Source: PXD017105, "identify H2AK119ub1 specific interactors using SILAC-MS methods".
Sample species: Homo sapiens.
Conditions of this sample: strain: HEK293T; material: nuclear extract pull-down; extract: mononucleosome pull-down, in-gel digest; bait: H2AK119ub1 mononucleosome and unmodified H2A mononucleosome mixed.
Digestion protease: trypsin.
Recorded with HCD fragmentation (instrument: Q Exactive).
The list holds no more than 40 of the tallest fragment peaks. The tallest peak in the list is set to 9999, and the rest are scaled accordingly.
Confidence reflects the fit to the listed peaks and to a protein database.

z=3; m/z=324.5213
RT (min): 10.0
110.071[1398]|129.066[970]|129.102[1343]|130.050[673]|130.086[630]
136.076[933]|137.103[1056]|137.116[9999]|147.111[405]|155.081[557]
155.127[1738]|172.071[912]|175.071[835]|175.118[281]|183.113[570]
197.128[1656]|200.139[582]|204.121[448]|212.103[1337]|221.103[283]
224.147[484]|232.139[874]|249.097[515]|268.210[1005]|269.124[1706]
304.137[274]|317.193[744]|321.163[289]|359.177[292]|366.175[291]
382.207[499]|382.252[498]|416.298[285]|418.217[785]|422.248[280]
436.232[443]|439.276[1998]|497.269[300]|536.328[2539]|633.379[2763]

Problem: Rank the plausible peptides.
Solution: DSK[+8.0142]PPGNLK[+8.0142], confident

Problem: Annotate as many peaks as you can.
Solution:
y1-18 137.116
y1 155.127
a2 175.071
y2 268.210
PGN internal 269.124
y6(2+) 317.193
b3-18 321.163
PPGN internal 366.175
PGNL internal 382.207
y3 382.252
b4-18 418.217
y4-17 422.248
b4 436.232
y4 439.276
y5 536.328
y6 633.379

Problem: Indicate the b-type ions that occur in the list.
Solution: b4.

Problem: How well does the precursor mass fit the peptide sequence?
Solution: The calculated m/z is 324.5212, so the error is +0.2 ppm.

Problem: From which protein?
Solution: DNA-dependent protein kinase catalytic subunit (PRKDC, P78527), residues 3673 to 3681.